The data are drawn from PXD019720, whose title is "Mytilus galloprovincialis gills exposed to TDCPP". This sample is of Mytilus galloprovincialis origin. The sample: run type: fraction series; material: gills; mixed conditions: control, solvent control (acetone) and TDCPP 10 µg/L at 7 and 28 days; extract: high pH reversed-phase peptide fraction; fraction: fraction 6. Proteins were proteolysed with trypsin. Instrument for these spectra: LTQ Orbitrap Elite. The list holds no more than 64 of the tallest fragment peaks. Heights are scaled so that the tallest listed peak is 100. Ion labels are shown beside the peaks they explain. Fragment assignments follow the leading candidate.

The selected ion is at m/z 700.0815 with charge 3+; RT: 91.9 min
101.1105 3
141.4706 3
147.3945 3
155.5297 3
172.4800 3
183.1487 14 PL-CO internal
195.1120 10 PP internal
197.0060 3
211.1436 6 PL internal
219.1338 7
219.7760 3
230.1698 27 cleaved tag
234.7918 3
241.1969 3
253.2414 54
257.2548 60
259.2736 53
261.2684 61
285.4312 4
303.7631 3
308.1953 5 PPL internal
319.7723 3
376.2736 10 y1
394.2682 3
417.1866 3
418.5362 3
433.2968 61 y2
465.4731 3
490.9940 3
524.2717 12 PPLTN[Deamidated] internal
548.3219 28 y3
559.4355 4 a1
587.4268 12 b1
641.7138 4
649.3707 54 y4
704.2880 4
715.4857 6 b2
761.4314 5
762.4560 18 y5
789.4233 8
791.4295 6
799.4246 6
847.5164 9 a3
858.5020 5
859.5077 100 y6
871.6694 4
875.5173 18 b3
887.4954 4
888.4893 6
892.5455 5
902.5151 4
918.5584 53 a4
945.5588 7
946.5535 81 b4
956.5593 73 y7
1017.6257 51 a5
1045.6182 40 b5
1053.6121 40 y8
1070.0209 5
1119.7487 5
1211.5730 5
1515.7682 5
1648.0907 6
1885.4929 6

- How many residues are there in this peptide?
  13 amino acid residues.

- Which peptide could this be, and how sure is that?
  [TMT6plex]-K[TMT6plex]QC[Carbamidomethyl]AVPPPLTN[Deamidated]GK[TMT6plex], secure, 99%